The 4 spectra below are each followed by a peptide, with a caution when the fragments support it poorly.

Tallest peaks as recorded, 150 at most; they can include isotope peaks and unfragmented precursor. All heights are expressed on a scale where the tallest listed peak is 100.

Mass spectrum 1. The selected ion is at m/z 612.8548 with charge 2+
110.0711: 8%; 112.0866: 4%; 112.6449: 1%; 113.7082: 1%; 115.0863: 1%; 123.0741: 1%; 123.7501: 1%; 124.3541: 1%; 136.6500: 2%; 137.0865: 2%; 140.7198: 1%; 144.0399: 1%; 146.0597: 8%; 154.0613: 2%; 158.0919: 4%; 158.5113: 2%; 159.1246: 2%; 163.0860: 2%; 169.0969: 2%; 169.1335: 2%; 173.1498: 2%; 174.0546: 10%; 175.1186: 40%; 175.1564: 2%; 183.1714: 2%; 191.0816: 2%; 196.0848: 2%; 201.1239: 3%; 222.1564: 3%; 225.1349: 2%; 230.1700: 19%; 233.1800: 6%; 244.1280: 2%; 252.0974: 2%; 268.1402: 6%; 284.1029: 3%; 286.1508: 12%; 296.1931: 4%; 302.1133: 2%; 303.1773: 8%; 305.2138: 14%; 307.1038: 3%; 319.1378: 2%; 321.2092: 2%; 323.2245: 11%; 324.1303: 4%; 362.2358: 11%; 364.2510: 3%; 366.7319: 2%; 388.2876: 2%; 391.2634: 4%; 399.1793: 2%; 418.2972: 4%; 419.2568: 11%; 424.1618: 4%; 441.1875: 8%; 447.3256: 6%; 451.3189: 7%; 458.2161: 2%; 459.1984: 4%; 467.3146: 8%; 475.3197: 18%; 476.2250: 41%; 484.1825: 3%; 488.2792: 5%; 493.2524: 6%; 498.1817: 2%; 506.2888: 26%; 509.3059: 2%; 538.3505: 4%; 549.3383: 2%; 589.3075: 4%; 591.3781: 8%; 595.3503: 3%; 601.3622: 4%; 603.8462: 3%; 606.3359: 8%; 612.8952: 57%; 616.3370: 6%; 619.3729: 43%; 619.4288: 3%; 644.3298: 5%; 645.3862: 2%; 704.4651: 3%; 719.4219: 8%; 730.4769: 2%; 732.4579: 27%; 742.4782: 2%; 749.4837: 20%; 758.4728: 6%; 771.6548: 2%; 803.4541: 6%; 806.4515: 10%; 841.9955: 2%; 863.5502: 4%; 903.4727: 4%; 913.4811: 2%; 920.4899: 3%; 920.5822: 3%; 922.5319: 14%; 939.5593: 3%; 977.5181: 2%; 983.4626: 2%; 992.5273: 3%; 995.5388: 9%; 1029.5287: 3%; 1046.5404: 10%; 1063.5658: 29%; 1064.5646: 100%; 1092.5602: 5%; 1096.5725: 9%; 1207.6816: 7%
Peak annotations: 112.0866 Imm-R-NH3, 158.0919 y1-NH3, 175.1186 y1, 286.1508 y2-NH3, 303.1773 y2, 305.2138 intact tag, 391.2634 a1, 419.2568 b1, 476.2250 y3-NH3, 488.2792 b2-H2O, 493.2524 y3, 506.2888 b2, 589.3075 y4-NH3, 591.3781 a3, 601.3622 b3-H2O, 603.8462 prec-H2O++, 606.3359 y4, 619.3729 b3, 704.4651 a4, 719.4219 y5, 732.4579 b4, 806.4515 y6, 922.5319 b5
Peptide call: [TMTpro]-NSILW[Trp->Kynurenin]QR
Probability correct: 90%
Competing matches: none found

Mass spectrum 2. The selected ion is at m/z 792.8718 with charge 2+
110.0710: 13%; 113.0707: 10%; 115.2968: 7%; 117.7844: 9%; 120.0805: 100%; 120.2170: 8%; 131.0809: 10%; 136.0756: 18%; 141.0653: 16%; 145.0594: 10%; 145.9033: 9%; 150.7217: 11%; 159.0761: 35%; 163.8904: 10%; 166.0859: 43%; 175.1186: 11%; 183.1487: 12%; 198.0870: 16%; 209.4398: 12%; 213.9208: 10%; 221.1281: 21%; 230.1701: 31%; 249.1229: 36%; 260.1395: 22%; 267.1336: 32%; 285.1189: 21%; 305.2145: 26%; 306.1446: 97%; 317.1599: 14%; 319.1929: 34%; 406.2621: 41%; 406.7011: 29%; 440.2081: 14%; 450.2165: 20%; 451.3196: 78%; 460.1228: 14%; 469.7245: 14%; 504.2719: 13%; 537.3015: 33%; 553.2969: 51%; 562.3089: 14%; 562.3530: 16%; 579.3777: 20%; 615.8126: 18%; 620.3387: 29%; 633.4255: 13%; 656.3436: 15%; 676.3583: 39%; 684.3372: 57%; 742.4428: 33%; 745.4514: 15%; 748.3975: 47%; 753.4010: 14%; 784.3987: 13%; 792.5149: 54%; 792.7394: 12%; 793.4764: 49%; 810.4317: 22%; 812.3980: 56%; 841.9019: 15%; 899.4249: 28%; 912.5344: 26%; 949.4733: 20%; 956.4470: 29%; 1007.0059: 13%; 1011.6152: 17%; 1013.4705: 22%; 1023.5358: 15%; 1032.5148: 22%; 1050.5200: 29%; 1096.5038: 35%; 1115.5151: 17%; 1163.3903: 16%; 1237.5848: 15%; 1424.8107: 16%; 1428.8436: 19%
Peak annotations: 120.0805 Imm-F, 166.0859 y1, 249.1229 y2-H2O, 267.1336 y2, 305.2145 intact tag, 306.1446 y3-H2O, 406.2621 b1, 553.2969 b2, 620.3387 b3-CH4SO, 656.3436 a3, 684.3372 b3, 748.3975 b4-CH4SO, 784.3987 a4, 812.3980 b4, 899.4249 b5, 949.4733 b7-CH4SO, 956.4470 b6, 1013.4705 b7, 1050.5200 b8-CH4SO, 1096.5038 b8-H2O
Peptide call: [TMTpro]-TM[Oxidation]MQSGGTFGTF
Probability correct: 60%
Competing matches: [TMTpro]-TMM[Oxidation]QSGGTFGTF (40%)
Positional isomers that this scan does not fully resolve.

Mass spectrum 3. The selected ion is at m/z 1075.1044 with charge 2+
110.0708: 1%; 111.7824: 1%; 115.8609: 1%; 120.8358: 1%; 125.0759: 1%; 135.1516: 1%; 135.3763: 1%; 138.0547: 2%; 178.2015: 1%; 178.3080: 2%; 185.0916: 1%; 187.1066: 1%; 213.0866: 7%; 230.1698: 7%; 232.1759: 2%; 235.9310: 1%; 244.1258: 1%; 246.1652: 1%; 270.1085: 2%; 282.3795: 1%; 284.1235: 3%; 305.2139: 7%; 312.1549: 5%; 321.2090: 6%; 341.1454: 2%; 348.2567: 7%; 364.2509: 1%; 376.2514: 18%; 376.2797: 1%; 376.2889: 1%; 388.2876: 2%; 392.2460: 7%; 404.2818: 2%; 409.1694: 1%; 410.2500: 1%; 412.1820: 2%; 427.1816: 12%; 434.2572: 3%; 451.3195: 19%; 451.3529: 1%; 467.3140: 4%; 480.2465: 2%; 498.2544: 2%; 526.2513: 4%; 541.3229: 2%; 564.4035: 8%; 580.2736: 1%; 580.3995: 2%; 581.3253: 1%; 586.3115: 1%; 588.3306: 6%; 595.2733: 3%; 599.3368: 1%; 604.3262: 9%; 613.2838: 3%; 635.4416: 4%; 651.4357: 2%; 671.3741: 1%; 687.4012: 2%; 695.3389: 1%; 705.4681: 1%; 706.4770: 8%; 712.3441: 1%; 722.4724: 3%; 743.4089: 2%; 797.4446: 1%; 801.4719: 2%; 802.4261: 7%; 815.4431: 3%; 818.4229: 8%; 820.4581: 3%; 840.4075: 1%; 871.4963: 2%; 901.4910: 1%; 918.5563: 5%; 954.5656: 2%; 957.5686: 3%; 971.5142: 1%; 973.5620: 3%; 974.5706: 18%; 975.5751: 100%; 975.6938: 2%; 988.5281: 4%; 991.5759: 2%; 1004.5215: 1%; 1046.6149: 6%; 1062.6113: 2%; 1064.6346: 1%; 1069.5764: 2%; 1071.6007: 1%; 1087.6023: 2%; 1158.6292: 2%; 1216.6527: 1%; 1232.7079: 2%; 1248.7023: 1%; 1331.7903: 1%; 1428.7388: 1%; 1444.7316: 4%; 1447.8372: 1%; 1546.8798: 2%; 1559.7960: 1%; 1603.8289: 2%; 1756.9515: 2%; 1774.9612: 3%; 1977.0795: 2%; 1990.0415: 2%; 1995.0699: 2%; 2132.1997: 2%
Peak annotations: 135.1516 reporter ion, 305.2139 intact tag, 312.1549 internal-PDV, 348.2567 a1, 376.2514 b1, 427.1816 internal-PDVD, 451.3195 y1, 526.2513 internal-PDVDV, 564.4035 y2, 588.3306 b3, 613.2838 internal-PDVDVS, 635.4416 y3, 687.4012 b4, 706.4770 y4, 802.4261 b5, 901.4910 b6, 973.5620 y7-H2O, 988.5281 b7, 991.5759 y7, 1062.6113 y8, 1069.5764 b8-H2O, 1087.6023 b8, 1158.6292 b9, 1248.7023 y10
Peptide call: [TMTpro]-APDVDVSVAGP[Oxidation]DAALK[TMTpro]
Probability correct: 30%
Competing matches: none found

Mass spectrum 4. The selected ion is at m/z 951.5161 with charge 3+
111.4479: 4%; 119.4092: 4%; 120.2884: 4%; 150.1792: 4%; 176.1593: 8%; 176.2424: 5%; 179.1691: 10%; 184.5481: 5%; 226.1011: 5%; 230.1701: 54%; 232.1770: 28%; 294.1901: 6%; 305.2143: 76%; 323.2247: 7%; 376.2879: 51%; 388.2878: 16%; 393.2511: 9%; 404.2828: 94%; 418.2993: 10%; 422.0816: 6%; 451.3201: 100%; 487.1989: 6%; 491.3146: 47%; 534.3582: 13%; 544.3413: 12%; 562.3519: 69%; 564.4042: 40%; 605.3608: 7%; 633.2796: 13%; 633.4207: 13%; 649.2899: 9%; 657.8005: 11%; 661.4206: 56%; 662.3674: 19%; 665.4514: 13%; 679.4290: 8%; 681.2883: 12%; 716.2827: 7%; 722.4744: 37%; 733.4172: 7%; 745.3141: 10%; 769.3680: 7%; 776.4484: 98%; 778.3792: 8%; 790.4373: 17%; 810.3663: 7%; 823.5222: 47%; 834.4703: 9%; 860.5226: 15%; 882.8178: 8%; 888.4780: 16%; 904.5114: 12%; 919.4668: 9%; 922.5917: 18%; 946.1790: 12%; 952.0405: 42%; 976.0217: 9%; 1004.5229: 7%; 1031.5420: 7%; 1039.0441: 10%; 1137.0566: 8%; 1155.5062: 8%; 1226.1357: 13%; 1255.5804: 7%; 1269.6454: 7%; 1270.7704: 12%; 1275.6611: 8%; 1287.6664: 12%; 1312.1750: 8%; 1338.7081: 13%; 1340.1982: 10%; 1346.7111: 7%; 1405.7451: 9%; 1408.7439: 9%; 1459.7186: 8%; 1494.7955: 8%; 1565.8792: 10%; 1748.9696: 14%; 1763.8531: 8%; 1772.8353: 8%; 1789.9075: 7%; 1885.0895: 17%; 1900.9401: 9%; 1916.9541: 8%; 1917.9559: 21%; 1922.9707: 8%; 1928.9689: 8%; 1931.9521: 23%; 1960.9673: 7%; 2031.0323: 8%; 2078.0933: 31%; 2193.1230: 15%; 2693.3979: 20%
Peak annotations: 305.2143 intact tag, 376.2879 a1, 404.2828 b1, 451.3201 y1, 491.3146 b2, 534.3582 a3, 544.3413 b3-H2O, 562.3519 b3, 564.4042 y2, 605.3608 internal-K[+304.2071]GD, 661.4206 b4, 665.4514 y3, 722.4744 y4, 776.4484 b5, 823.5222 y5, 904.5114 b7, 922.5917 y6, 1039.0441 y15++, 1269.6454 y9-H2O, 1287.6664 y9, 1459.7186 y11, 1565.8792 b11
Peptide call: [+304.2071]-VSAVN[+0.9840]GAGK[+304.2071]GDSC[+45.9877]EVTGTIK[+304.2071]
Probability correct: 90%
Competing matches: none found

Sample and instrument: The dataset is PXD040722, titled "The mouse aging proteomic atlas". The biological material was derived from Mus musculus. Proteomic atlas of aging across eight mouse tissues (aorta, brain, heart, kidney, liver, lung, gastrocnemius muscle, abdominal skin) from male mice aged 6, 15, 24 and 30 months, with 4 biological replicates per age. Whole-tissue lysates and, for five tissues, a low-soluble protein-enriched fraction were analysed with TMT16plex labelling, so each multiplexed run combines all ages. The digestion used trypsin. The instrument used was Orbitrap Fusion Lumos.